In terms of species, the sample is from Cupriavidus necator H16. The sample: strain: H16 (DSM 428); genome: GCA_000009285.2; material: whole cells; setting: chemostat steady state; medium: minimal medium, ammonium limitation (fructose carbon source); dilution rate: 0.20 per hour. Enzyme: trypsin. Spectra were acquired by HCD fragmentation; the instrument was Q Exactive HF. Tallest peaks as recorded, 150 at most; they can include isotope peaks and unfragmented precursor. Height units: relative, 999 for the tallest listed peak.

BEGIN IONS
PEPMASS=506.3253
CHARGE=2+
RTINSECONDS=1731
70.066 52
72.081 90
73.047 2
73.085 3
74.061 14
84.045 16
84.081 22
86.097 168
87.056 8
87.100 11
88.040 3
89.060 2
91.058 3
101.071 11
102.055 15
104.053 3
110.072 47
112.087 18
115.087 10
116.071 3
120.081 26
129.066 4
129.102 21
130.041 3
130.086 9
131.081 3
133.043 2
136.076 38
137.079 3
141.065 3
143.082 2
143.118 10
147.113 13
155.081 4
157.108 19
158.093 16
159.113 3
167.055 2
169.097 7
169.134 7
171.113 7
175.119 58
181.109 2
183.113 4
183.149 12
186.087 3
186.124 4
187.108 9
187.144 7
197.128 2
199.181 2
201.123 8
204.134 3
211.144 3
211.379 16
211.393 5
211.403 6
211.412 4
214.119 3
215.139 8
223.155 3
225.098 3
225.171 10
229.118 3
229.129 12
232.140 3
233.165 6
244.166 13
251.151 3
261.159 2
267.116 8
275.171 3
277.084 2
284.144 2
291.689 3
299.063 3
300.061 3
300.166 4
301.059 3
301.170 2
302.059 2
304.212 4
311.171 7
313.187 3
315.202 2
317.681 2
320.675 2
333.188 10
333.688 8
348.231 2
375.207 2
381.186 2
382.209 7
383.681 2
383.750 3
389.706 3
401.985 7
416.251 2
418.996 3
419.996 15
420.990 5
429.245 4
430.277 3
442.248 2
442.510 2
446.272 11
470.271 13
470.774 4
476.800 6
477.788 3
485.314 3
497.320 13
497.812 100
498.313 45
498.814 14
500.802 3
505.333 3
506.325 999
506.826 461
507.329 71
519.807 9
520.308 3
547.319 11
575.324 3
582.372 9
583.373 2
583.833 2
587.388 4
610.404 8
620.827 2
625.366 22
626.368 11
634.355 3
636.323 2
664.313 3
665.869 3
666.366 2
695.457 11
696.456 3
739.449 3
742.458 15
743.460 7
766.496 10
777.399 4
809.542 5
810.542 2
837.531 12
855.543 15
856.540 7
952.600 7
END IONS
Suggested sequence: RIALQLAAR
Est. probability: 99%
Formula: C44H82N16O11; Theoretical neutral mass: 1010.6349 Da; Precursor error: +1.1 ppm; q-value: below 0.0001; Protein match: RNA polymerase sigma factor FliA (fliA, Q0K4L7); Measured neutral mass: 1010.636 Da; Stretches of unproven order: A3-Q5
Ion assignments:
84.05: Q-NH3 immonium
86.10: L/I immonium
87.10: L/I immonium 13C
101.07: Q immonium
112.09: R-NH3 immonium
157.11: y1-H2O+
158.09: y1-NH3+
175.12: y1+
229.13: y2-NH3+
291.69: b5++
300.17: y3-NH3+
301.17: y3-NH3+ 13C
313.19: ALQ internal
348.23: b6++
383.75: b7++
430.28: y4+
497.32: prec-H2O++
497.81: prec-NH3++
498.31: prec-NH3++ 13C
498.81: prec-NH3++ 13C2
506.33: prec++
506.83: prec++ 13C
507.33: prec++ 13C2
582.37: b5+
583.37: b5+ 13C
695.46: b6+
696.46: b6+ 13C
742.46: y7+
743.46: y7+ 13C
766.50: b7+
837.53: b8+
855.54: y8+
856.54: y8+ 13C